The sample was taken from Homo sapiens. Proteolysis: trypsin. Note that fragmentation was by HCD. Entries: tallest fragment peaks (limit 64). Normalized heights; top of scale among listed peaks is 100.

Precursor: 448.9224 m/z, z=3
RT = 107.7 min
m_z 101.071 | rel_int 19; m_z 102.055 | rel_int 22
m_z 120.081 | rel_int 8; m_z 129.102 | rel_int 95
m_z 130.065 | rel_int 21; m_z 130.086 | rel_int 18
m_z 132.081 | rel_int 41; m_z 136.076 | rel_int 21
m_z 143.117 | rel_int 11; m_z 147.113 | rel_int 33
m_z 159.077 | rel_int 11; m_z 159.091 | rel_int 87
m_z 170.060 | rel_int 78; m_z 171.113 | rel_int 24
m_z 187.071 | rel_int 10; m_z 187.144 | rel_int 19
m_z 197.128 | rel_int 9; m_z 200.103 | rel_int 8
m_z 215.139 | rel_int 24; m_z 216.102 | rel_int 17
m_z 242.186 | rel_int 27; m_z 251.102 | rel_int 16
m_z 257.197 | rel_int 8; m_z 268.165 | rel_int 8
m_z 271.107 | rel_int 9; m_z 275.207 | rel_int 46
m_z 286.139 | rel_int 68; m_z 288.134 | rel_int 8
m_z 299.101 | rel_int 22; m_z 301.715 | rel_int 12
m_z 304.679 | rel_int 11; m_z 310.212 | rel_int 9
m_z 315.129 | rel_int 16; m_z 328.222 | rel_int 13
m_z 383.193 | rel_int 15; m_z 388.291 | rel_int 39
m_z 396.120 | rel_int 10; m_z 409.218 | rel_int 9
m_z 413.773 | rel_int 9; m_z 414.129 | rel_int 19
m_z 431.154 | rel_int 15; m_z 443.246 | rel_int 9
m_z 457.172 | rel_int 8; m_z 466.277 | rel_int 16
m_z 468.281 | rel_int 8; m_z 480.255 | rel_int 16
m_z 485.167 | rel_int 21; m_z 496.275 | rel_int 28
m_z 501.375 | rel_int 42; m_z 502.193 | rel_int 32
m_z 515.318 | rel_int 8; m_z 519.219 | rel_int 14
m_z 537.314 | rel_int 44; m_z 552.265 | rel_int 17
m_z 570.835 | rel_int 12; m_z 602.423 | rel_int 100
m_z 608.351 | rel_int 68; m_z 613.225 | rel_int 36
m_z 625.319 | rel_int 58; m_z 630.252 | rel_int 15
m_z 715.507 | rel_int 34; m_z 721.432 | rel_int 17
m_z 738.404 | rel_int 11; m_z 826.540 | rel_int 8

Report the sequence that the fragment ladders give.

The precursor appears at m/z 448.9224 with charge 3+; its neutral mass is 1343.745 Da.

Take water plus a proton (19.018) as the start and read the y series from the C-terminus:
y1 147.113: +128.095 = K
y2 275.207: +128.094 = K
y3 388.291: +113.084 = L/I
y4 501.375: +113.084 = L/I
y5 602.423: +101.048 = T
y6 715.507: +113.084 = L/I
From the last y ion up to MH+: 629.25 = a gap of unknown composition

Take a proton (1.007) as the start and read the b series from the N-terminus:
b? 431.154: +430.147 = a gap of unknown composition
b? 502.193: +71.039 = A
b? 630.252: +128.059 = Q

These singly charged ions give only part of the sequence: [430.147]AQLTLLKK. Each L may be isoleucine.

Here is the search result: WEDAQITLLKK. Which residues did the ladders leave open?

Gap 430.147 -> WED (430.149)
Total: 1343.745 Da calculated, 1343.745 Da from the precursor.

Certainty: secure
Peak identities:
602.423 → y5
129.102 → y1-H2O
159.091 → imm W
275.207 → y2
501.375 → y4
388.291 → y3
613.225 → b5-NH3
715.507 → y6
147.113 → y1
502.193 → b4
102.055 → imm E
101.071 → imm Q
130.086 → y1-NH3
315.129 → DAQ internal
431.154 → b3
630.252 → b5
328.222 → ITL internal
570.835 → y10-H2O++
301.715 → y5++
443.246 → precursor-NH3+++
310.212 → ITL-H2O internal
413.773 → y7-NH3++
288.134 → a2
826.540 → y7-NH3
515.318 → y9++
257.197 → y2-H2O